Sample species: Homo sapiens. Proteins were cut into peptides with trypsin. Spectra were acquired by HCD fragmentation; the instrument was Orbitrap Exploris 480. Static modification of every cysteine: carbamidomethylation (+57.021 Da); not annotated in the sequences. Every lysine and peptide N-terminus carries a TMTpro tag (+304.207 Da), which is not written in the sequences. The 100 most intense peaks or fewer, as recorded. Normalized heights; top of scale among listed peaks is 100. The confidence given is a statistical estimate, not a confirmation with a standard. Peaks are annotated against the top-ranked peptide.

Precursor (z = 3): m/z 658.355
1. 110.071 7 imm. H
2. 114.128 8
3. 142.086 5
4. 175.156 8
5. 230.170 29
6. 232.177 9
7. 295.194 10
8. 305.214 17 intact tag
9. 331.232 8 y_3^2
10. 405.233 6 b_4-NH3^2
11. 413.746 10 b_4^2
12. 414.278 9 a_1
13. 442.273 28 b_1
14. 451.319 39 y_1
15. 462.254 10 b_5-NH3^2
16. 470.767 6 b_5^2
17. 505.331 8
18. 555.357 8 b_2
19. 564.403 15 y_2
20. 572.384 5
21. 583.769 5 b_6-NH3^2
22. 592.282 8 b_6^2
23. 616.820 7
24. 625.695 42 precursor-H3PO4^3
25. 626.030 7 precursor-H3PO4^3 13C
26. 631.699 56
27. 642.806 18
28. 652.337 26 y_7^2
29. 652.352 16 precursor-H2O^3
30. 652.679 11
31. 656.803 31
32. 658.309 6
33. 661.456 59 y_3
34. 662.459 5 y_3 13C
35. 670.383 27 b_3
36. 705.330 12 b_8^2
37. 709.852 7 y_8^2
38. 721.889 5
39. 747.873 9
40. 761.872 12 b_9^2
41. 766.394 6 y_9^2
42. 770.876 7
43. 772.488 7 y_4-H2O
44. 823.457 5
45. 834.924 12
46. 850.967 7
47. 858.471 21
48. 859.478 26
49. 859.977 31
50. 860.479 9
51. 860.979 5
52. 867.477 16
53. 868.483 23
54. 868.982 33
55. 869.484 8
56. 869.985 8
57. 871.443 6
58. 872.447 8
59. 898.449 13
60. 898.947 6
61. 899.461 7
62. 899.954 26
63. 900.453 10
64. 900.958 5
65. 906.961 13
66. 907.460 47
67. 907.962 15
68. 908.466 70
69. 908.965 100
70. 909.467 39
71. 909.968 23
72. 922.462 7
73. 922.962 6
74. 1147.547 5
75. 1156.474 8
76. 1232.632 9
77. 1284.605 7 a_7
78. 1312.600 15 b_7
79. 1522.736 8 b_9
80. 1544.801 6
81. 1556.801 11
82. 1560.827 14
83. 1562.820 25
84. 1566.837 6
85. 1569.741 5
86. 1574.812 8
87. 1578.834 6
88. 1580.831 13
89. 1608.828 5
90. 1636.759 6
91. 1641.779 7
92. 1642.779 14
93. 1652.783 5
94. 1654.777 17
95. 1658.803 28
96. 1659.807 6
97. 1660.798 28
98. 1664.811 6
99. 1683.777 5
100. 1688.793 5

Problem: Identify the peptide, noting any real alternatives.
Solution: HIDRNY[Phospho]EPLK (secure)